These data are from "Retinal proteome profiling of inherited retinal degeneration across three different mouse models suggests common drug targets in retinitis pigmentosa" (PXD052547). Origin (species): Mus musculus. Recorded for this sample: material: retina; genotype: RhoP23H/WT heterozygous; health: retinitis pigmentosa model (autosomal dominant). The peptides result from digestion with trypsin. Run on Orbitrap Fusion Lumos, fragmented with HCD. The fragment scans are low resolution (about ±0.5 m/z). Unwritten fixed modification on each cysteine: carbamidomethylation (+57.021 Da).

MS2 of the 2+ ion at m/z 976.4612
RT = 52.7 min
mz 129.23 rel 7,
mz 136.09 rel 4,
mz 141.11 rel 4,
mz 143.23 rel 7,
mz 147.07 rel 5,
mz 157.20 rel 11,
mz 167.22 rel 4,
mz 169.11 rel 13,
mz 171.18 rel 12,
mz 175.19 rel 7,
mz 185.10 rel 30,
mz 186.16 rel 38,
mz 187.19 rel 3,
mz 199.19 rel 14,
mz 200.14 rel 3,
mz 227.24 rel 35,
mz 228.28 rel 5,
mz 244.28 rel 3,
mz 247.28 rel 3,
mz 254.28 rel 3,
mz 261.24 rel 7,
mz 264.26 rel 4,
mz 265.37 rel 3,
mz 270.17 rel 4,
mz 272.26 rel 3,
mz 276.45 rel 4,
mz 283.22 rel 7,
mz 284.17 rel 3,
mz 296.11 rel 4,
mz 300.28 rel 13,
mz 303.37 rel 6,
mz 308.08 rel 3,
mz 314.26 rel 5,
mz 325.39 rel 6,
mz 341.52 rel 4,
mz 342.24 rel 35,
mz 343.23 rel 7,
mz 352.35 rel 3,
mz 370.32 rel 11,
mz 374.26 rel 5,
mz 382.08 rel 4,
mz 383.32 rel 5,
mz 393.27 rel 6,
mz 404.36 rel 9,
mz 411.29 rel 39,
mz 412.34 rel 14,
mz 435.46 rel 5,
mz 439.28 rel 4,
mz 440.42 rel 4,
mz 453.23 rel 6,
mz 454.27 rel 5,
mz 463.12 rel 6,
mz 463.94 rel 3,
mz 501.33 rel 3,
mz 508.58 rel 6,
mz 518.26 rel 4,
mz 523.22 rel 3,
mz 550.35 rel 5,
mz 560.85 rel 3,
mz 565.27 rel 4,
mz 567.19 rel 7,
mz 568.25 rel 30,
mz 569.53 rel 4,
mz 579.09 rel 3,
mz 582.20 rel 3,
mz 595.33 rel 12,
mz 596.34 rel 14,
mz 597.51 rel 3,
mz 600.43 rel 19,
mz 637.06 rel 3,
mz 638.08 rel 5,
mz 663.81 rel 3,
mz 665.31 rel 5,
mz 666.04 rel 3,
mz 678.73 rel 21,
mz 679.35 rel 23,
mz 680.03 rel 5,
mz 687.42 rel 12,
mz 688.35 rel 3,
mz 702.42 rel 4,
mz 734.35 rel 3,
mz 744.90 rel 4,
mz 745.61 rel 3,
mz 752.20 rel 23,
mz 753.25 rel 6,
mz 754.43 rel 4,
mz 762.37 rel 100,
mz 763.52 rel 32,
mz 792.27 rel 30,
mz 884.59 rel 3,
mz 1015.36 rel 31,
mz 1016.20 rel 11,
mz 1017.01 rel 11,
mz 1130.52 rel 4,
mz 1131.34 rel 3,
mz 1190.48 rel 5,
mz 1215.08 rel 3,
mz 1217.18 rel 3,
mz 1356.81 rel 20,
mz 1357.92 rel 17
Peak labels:
157.20	y1-H2O
169.11	b2-NH3
175.19	y1
186.16	b2
283.22	b3
303.37	y3
342.24	a4
352.35	b4-H2O
370.32	b4
404.36	y4
439.28	a5
501.33	y5-NH3
518.26	y5
568.25	a6
596.34	b6
597.51	b6 M+1
678.73	y13++
762.37	y7
763.52	y7 M+1
792.27	y15++
1015.36	y10
1016.20	y10 M+1
1130.52	y11
1190.48	b12
1356.81	y13
1357.92	y13 M+1
Shortlist:
1) GQPSPEPEDPGVPFNTGAR (confident, 99%)
Elemental formula: C84H126N24O30
Source protein: Retinal-specific phospholipid-transporting ATPase ABCA4 (Abca4, O35600)
Location: 1330-1348
Protein's organism: Mus musculus
Observed mass: 1950.908 Da
Order not fixed by the main ion series: G1-Q2, P5-E6, P7-E8, P10-V12, P13-F14, G17-A18